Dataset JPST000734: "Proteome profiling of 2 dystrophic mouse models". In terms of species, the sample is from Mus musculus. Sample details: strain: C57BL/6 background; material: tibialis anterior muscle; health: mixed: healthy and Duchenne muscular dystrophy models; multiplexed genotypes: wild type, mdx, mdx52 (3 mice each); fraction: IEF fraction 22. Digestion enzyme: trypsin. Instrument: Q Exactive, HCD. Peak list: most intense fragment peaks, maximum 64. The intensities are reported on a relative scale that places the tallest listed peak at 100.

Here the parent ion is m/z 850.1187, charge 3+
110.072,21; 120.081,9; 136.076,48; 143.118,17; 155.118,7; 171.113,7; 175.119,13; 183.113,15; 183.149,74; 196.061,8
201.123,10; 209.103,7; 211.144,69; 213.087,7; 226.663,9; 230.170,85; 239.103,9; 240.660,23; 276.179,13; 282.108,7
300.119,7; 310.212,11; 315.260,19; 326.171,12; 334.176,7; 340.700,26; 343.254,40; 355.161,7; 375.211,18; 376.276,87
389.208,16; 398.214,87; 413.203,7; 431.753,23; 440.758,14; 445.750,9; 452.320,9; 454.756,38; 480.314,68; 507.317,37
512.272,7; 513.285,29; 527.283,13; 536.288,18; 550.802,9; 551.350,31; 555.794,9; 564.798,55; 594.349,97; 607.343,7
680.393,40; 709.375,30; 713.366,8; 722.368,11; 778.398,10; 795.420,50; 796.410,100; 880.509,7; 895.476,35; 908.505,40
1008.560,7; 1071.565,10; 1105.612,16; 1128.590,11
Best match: [TMT6plex]-IHAEN[Deamidated]LYGISDPLVSDSMK[TMT6plex], secure
Mods: a TMT 6/10/11-plex tag on the N-terminus, deamidation on N5 and a TMT 6/10/11-plex tag on K19
Calculated mass: 2547.3296 Da
Precursor mass error: +1.8 ppm
Share of listed intensity explained: 90%
From protein: Titin (Ttn, A2ASS6)
Location: 18775-18793
Taxon: Mus musculus
Order taken from the database: I9-D11
Assignments:
| m/z | ion |
|---|---|
| 376.276 | y1 |
| 507.317 | y2 |
| 594.349 | y3 |
| 709.375 | y4 |
| 796.410 | y5 |
| 895.476 | y6 |
| 1008.560 | y7 |
| 1105.612 | y8 |
| 343.254 | b1 |
| 480.314 | b2 |
| 240.660 | b2 2+ |
| 551.350 | b3 |
| 276.179 | b3 2+ |
| 680.393 | b4 |
| 340.700 | b4 2+ |
| 795.420 | b5 |
| 398.214 | b5 2+ |
| 908.505 | b6 |
| 454.756 | b6 2+ |
| 1071.565 | b7 |
| 536.288 | b7 2+ |
| 1128.590 | b8 |
| 564.798 | b8 2+ |
| 722.368 | b11 2+ |
| 778.398 | b5-NH3 |
| 389.208 | b5-H2O 2+ |
| 445.750 | b6-H2O 2+ |
| 527.283 | b7-H2O 2+ |
| 555.794 | b8-H2O 2+ |
| 713.366 | b11-H2O 2+ |
| 315.260 | a1 |
| 452.320 | a2 |
| 880.509 | a6 |
| 143.118 | int. GI-CO |
| 171.113 | int. GI |
| 183.113 | int. IS-H2O |
| 183.149 | int. PL-CO |
| 201.123 | int. IS |
| 209.103 | int. HA |
| 211.144 | int. PL |
| 213.087 | int. DP |
| 282.108 | int. SDP-H2O |
| 300.119 | int. SDP |
| 310.212 | int. PLV |
| 326.171 | int. DPL |
| 334.176 | int. LYG |
| 413.203 | int. ISDP |
| 512.272 | int. PLVSD |
| 110.072 | imm H |
| 136.076 | imm Y |
| 230.170 | tag ion |